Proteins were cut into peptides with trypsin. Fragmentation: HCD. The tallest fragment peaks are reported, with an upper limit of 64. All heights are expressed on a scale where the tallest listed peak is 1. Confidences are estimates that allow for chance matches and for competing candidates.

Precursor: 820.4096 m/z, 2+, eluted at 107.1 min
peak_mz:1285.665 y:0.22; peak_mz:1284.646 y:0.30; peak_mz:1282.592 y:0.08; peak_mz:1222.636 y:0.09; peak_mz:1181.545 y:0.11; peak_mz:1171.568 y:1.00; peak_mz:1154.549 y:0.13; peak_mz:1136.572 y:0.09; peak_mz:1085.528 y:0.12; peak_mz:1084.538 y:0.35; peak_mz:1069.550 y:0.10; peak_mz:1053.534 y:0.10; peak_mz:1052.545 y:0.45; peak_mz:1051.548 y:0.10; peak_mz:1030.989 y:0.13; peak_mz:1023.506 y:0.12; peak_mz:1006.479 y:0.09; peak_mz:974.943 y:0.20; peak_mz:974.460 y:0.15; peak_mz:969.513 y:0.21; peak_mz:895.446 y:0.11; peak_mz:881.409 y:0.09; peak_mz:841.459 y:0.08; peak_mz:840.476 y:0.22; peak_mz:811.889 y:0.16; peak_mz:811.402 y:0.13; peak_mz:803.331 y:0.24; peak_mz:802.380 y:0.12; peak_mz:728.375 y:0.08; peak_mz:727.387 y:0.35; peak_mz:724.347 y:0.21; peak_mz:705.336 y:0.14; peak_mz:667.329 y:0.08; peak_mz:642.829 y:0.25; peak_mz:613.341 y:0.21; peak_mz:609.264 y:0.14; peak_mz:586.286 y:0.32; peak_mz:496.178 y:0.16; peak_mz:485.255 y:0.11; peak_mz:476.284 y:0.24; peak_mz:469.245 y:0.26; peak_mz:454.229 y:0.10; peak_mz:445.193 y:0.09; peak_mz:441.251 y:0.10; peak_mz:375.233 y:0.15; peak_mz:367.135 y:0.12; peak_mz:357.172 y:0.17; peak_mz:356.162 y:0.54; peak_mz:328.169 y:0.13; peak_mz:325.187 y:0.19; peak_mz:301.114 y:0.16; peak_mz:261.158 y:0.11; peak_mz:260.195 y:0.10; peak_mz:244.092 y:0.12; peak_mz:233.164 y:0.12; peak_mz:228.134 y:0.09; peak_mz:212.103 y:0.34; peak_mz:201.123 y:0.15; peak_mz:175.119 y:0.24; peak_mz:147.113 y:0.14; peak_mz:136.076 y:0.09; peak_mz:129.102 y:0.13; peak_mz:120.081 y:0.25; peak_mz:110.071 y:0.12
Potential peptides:
#1 C(pyrocam)LVISDELNHTSIR	medium
Neutral mass: 1638.805 Da
Assignments:
| m/z | ion |
|---|---|
| 175.12 | y1 |
| 375.23 | y3 |
| 476.28 | y4 |
| 613.34 | y5 |
| 727.39 | y6 |
| 840.48 | y7 |
| 969.51 | y8 |
| 485.26 | y8(2+) |
| 1084.54 | y9 |
| 1171.57 | y10 |
| 586.29 | y10(2+) |
| 1284.65 | y11 |
| 642.83 | y11(2+) |
| 356.16 | b3 |
| 469.25 | b4 |
| 1154.55 | y10-NH3 |
| 724.35 | b13-H2O(2+) |
| 328.17 | a3 |
| 441.25 | a4 |
| 811.40 | parent-H2O(2+) |
| 811.89 | parent-NH3(2+) |
| 201.12 | int(IS) |
| 228.13 | int(LN) |
| 445.19 | int(ISDE) |
| 110.07 | immonium H |